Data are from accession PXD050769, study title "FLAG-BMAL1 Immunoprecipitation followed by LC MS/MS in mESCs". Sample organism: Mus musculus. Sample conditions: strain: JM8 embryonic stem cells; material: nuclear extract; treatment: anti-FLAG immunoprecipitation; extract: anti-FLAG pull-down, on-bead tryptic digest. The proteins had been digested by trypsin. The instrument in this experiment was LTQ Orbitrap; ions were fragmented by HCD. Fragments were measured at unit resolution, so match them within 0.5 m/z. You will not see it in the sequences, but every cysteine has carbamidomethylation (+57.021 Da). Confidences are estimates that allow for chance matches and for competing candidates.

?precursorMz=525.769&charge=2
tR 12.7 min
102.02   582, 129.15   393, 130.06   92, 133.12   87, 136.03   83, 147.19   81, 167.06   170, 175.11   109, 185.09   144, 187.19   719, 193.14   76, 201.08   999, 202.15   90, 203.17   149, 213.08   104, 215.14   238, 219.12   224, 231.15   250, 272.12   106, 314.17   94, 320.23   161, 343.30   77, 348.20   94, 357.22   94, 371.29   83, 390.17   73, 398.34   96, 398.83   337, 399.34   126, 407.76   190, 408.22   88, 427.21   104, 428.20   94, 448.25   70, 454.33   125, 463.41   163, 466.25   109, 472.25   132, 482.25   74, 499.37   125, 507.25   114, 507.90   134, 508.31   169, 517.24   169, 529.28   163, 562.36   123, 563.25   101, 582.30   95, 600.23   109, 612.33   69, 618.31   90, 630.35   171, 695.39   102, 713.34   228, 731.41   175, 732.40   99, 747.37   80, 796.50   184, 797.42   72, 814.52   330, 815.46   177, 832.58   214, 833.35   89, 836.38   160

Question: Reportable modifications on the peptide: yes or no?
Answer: No, none to report.

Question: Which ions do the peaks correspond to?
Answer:
ion	m/z
y2	219.12
y3	320.23
y8	836.38
b2	215.14
b3	343.30
b5	529.28
b6	630.35
b7	731.41
b8	832.58
y2-H2O	201.08
b6-H2O	612.33
b7-H2O	713.34
b8-H2O	814.52
a2	187.19
b7 13C	732.40

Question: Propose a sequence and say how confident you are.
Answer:
- TLKGETTTEA, probability 0.95
- TLKEGTTTEA, probability 0.05

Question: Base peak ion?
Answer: m/z 201.08 is y2-H2O: the last 2 residues (EA), charge 1+ after loss of water.

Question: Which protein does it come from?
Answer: Immunoglobulin G-binding protein G (spg, P06654, Streptococcus sp.), residues 237 to 246.